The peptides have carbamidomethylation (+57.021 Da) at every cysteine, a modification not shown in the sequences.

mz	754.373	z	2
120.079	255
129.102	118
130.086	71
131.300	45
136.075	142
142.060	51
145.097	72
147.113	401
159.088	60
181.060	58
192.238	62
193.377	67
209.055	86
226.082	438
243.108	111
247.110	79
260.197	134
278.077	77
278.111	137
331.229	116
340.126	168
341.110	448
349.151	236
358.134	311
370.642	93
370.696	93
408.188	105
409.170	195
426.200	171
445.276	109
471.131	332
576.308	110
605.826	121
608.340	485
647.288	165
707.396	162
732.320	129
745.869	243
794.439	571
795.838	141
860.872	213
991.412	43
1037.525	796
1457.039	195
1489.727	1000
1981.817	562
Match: QNDINESVYNAIK - 0.99
Modified residues: none
From protein: EF-hand calcium-binding domain-containing protein, putative (PF3D7_1463900, Q8IKJ8)
Protein positions: 357-369
Protein's organism: Plasmodium falciparum
Order not fixed by the main ion series: Q1-N2, N5-E6, S7-V8, N10-A11
Identified fragments: y1-H2O (129.102), y1-NH3 (130.086), immonium Y (136.075), y1 (147.113), b2-NH3 (226.082), b2 (243.108), y2 (260.197), internal YN (278.111), b3-H2O (340.126), b3-NH3 (341.110), internal YNA (349.151), b3 (358.134), y4 (445.276), y5 (608.340), y7 (794.439), y9 (1037.525)

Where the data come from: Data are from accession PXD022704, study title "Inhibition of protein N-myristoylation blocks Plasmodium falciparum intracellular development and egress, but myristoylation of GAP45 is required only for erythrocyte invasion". Sample organism: Plasmodium falciparum 3D7. Sample conditions: strain: 3D7; material: schizont-stage parasites (saponin-lysed infected erythrocytes); treatment: vehicle (DMSO); time: 11 hours labelling, 34 to 45 hours post-invasion; medium: RPMI 1640 with Albumax II; extract: YnMyr-labelled proteins, neutravidin enriched. Proteins were cut into peptides with trypsin. Spectrometer: Q Exactive.